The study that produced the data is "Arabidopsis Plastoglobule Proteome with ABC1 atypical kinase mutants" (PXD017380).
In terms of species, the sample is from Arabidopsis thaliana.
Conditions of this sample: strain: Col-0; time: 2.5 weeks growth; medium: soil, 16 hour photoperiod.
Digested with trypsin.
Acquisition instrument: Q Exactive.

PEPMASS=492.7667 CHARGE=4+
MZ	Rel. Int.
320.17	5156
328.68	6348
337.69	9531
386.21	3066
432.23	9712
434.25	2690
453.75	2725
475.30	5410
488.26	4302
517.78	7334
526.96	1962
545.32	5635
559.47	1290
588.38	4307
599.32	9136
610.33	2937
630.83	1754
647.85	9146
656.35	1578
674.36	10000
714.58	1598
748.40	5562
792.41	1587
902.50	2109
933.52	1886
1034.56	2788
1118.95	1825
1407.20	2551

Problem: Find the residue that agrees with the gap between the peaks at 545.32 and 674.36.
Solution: Difference 129.04, in line with glutamate (E) (residue mass 129.04).

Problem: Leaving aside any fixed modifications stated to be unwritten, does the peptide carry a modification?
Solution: Yes. Reportable: carbamidomethylation on C11.

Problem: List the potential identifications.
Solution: YRPKEPYTGKC(cam)LLNTK (near certain, 99%)

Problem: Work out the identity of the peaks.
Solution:
mz,ion
674.36,b5
432.23,y11+++
337.69,b5++
647.85,y11++
599.32,y10++
517.78,y9++
328.68,b5-H2O++
545.32,b4
748.40,y6
475.30,y4
320.17,b2
588.38,y5
488.26,parent-H2O++++
386.21,b6++
1034.56,y9
933.52,y8
656.35,b5-H2O

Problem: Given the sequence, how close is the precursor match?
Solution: From the calculated m/z, 492.7647, an error of +4.0 ppm follows.

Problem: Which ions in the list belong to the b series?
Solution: b2, b4, b5 and b6.